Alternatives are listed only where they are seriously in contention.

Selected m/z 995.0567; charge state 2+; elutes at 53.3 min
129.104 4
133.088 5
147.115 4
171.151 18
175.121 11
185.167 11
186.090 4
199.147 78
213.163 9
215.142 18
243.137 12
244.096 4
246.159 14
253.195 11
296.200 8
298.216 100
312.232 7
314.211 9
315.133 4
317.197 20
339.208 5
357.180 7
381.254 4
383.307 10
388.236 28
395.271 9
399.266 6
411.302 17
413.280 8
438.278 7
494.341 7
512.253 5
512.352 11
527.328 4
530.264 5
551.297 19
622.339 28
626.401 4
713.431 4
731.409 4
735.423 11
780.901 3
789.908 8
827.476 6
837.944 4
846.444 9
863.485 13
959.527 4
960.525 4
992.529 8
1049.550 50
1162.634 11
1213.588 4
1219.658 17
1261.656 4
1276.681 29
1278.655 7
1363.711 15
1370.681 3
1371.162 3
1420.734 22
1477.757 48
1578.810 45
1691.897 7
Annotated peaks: 175.121 (y1 +R); 246.159 (y2 +A); 317.197 (y3 +A); 388.236 (y4 +A); 551.297 (y5 +Y); 622.339 (y6 +A); 735.423 (y7 +I); 863.485 (y8 +Q); 992.529 (y9 +E); 1049.550 (y10 +G); 1162.634 (y11 +L); 1219.658 (y12 +G); 1276.681 (y13 +G); 1363.711 (y14 +S); 1420.734 (y15 +G); 1477.757 (y16 +G); 1578.810 (y17 +T); 789.908 (y17++); 1691.897 (y18 +I); 846.444 (y18++); 199.147 (b2 +VV); 298.216 (b3 +V); 411.302 (b4 +I); 512.352 (b5 +T); 626.401 (b7 +GG); 713.431 (b8 +S); 827.476 (b10 +GG); 780.901 (y17-H2O++); 837.944 (y18-NH3++); 494.341 (b5-H2O); 171.151 (a2); 383.307 (a4); 185.167 (internal VI-CO); 213.163 (internal VI); 215.142 (internal IT); 296.200 (internal VIT-H2O); 312.232 (internal VVI); 314.211 (internal VIT); 315.133 (internal GEQ); 357.180 (internal GLGE); 413.280 (internal VVIT)
Best hit: VVVITGGSGGLGEQIAYAAAR
Estimated confidence: very strong
Other contenders: -
Modifications: none
Precursor mass error: +15.0 ppm
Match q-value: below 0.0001
From protein: Short-chain dehydrogenase (CKN69_07555, A0A2R7ZZL5)
Residues: 12-32
Taxon: Carnobacterium divergens
Measured neutral mass: 1988.099 Da
Order not fixed by the main ion series: none

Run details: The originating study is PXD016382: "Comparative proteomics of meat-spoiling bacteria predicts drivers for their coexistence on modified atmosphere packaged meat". Conditions of this sample: material: bacterial cells; medium: meat simulation medium; time: exponential growth phase. Proteins were digested with trypsin. Acquisition details: instrument Q Exactive HF-X, fragmentation HCD.